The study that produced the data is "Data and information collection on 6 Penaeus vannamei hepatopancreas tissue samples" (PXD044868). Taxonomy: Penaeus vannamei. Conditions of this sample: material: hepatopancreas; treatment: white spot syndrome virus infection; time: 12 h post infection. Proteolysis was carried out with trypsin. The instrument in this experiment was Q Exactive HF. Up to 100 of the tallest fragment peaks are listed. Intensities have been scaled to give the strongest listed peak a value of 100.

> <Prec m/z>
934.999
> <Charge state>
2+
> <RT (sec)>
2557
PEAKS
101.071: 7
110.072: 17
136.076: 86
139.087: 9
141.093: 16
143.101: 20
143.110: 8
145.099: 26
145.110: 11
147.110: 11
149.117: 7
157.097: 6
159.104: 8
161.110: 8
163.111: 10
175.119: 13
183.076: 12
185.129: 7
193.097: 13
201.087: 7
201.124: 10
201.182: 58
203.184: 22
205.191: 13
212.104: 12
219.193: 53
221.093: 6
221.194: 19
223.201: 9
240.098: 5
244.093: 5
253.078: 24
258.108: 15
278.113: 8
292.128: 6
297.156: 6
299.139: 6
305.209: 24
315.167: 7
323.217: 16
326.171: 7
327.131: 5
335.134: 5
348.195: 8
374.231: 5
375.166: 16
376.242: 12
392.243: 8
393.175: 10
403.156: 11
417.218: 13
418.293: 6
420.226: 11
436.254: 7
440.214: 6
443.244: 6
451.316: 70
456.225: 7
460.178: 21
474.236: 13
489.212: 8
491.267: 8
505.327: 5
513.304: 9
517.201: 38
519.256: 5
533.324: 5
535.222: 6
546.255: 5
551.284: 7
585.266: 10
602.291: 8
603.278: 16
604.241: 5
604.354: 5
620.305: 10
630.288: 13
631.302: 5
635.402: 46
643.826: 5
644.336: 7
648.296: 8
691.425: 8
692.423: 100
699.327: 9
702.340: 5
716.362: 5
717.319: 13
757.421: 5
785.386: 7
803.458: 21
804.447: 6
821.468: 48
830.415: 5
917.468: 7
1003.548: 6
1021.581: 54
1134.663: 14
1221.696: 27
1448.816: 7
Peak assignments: 451.316 -> y(1) +K[+304.2054]; 635.402 -> y(3) +PS; 692.423 -> y(4) +G; 821.468 -> y(5) +E; 1021.581 -> y(7) +SI; 1134.663 -> y(8) +L; 1221.696 -> y(9) +S; 1448.816 -> y(12) +GGL; 201.087 -> b(2) +EA; 258.108 -> b(3) +G; 535.222 -> b(6) +YGG; 648.296 -> b(7) +L; 803.458 -> y(5)-H2O; 804.447 -> y(5)-NH3; 183.076 -> b(2)-H2O; 240.098 -> b(3)-H2O; 403.156 -> b(4)-H2O; 460.178 -> b(5)-H2O; 517.201 -> b(6)-H2O; 630.288 -> b(7)-H2O; 717.319 -> b(8)-H2O; 620.305 -> a(7); 193.097 -> GY-CO internal; 201.124 -> LS internal; 221.093 -> GY internal; 278.113 -> GYG internal; 292.128 -> AGY internal; 315.167 -> GGLS internal; 335.134 -> GYGG internal; 136.076 -> immonium Y
Best match: EAGYGGLSLSIEGPSK[+304.2054] (confidence 99%)
PTMs: an iTRAQ 8-plex tag on K16; Chemical formula: C75[13C]7H133N20[15N]O28; Cleavages seen: 11 of 15; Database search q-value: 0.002; From protein: Putative filamin-A isoform X4 (C7M84_021889, A0A3R7Q393); Protein's organism: Penaeus vannamei; Neutral mass: 1867.983 Da